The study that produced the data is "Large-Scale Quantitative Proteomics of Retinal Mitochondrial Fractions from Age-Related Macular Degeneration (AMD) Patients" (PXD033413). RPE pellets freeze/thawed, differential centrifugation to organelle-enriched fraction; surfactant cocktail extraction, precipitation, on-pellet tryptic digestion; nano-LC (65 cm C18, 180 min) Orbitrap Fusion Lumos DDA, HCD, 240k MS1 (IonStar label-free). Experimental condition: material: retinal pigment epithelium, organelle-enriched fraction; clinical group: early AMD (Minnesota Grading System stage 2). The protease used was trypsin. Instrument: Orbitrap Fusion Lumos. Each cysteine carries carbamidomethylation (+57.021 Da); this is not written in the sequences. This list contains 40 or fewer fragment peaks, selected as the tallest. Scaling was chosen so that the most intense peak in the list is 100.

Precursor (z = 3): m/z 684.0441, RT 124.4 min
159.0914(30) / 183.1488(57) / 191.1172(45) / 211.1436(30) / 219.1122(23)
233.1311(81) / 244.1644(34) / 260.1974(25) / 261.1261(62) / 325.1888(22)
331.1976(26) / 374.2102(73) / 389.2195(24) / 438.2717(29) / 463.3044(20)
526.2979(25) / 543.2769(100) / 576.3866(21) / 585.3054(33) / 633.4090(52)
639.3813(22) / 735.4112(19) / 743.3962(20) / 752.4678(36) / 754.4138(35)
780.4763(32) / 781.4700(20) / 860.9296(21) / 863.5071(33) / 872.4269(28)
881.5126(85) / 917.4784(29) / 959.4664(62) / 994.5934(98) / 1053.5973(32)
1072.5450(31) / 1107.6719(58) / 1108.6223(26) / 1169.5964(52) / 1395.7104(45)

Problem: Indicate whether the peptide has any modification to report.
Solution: No modifications to list.

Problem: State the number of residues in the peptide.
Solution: Length: 19 residues.

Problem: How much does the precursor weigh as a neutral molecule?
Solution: The neutral mass is 2049.110 Da, from (m/z − 1.00728) × 3.

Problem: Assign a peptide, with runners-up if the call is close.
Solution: HVLLLGFTPLSESIPDSPK - confident, 99%

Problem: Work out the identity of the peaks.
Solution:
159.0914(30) n/a / 183.1488(57) n/a / 191.1172(45) n/a / 211.1436(30) n/a / 219.1122(23) n/a
233.1311(81) n/a / 244.1644(34) y2 / 260.1974(25) n/a / 261.1261(62) n/a / 325.1888(22) n/a
331.1976(26) y3 / 374.2102(73) n/a / 389.2195(24) n/a / 438.2717(29) n/a / 463.3044(20) b4
526.2979(25) n/a / 543.2769(100) y5 / 576.3866(21) b5 / 585.3054(33) y11^2 / 633.4090(52) b6
639.3813(22) n/a / 735.4112(19) n/a / 743.3962(20) y7 / 752.4678(36) n/a / 754.4138(35) n/a
780.4763(32) b7 / 781.4700(20) n/a / 860.9296(21) n/a / 863.5071(33) b8-18 / 872.4269(28) y8
881.5126(85) b8 / 917.4784(29) n/a / 959.4664(62) y9 / 994.5934(98) n/a / 1053.5973(32) n/a
1072.5450(31) y10 / 1107.6719(58) n/a / 1108.6223(26) n/a / 1169.5964(52) y11 / 1395.7104(45) n/a
Probably mixed in: M(+15.99)LLLEILHEIK (2+), giving y2 260.1974, b2 261.1261, b3 374.2102, y4 526.2979, y5 639.3813, y6 752.4678, y8 994.5934, y9 1107.6719